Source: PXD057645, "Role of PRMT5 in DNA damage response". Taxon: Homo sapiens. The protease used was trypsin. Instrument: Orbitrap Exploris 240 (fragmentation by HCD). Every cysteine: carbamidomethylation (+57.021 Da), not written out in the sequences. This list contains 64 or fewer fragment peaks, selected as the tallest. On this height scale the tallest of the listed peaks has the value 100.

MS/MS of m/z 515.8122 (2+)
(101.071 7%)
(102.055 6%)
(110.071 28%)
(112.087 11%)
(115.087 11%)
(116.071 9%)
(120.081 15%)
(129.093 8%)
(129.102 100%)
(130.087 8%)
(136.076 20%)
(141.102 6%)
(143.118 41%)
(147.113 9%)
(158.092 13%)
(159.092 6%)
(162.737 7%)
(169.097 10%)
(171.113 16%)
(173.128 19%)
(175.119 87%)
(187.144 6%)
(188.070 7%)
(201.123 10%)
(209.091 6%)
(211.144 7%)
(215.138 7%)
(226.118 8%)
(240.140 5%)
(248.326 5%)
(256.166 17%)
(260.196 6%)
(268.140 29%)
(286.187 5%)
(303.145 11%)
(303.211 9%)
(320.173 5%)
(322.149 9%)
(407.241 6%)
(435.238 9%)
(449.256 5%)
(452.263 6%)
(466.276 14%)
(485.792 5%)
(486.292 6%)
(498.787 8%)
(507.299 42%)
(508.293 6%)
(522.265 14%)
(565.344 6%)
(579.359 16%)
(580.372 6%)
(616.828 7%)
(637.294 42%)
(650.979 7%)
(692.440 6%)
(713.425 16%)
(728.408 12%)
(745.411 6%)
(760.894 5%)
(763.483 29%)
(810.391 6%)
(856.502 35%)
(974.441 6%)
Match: [Gln->pyro-Glu]-QRAILYKR
Confidence: confident, 99%
PTMs: cyclisation to pyroglutamate on the N-terminus | Elemental formula: C47H79N15O11 | Calculated mass: 1029.6083 Da | Matched intensity: 40% | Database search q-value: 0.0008 | Source protein: Large ribosomal subunit protein eL8 (RPL7A, P62424) | Residues: 66-73 | Measured neutral mass: 1029.610 Da | Order not shown by the fragments: Q1-R2
Annotation: y1 +R at 175.119 | y2 +K at 303.211 | y3 +Y at 466.276 | y4 +L at 579.359 | y5 +I at 692.440 | y6 +A at 763.483 | b2 +[Gln->pyro-Glu]-QR at 268.140 | b4 +AI at 452.263 | b5 +L at 565.344 | b6 +Y at 728.408 | b7 +K at 856.502 | y1-NH3 at 158.092 | y2-NH3 at 286.187 | b3-NH3 at 322.149 | b4-NH3 at 435.238 | p-NH3++ at 507.299 | imm(Q) at 101.071 | imm(R-NH3) at 112.087 | imm(Y) at 136.076